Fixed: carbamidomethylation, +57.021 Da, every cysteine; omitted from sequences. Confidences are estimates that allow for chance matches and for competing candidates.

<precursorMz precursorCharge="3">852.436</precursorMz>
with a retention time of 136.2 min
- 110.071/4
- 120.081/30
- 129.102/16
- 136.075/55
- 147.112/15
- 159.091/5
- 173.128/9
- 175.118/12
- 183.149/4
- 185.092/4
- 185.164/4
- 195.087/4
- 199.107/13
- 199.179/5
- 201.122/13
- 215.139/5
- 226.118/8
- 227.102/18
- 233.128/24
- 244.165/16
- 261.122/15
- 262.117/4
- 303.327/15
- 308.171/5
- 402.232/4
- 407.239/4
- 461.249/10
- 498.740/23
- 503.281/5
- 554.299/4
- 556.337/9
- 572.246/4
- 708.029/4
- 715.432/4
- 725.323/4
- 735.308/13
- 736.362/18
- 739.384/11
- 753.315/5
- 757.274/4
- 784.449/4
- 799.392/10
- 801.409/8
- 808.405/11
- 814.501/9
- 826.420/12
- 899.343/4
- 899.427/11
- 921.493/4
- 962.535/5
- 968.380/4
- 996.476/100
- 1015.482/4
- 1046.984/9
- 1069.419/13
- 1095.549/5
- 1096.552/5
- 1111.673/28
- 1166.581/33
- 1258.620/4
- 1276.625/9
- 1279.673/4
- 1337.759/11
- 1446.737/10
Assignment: GHLVFNASISSYLGLPYGGGYSAPK
Posterior probability: 0.99
Chemical formula: C119H175N29O34; Bonds covered: 14 of 24; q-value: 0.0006; Measured neutral mass: 2554.286 Da
Peak identities: 996.476 y10, 136.075 immonium Y, 1166.581 y12, 120.081 immonium F, 233.128 PY-CO internal, 498.740 y10 2+, 736.362 y8, 244.165 y2, 129.102 y1-H2O, 147.112 y1, 261.122 PY internal, 201.122 SI internal, 826.420 b8, 739.384 b7, 808.405 b8-H2O, 899.427 y9, 461.249 b9-H2O 2+, 1446.737 b14, 1276.625 b12, 173.128 SI-CO internal, 1096.552 b11-NH3, 308.171 b3, 1095.549 b11-H2O, 1258.620 b12-H2O, 921.493 b9-H2O, 1279.673 y13, 262.117 FN internal, 402.232 y4, 407.239 b4, 110.071 immonium H, 195.087 b2

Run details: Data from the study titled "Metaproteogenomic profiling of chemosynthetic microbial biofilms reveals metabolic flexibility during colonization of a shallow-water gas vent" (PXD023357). Proteins extracted in Laemmli buffer with DTT, sonication, 95 °C, then urea; SDS-PAGE in-gel tryptic digest; label-free nanoLC-MS/MS on C18 with Q Exactive HF, data-dependent top-20 HCD; X!Tandem search against metagenomes. Recorded for this sample: organism: microbial mat metagenome (Epsilon- and Gammaproteobacteria); material: filamentous microbial biofilm; setting: shallow-water marine gas vent, about 3 m depth; extract: total protein, Laemmli buffer and urea, in-gel trypsin digest; method: label-free nanoLC-MS/MS, C18, Q Exactive HF, data-dependent acquisition. Protein digestion was performed with trypsin.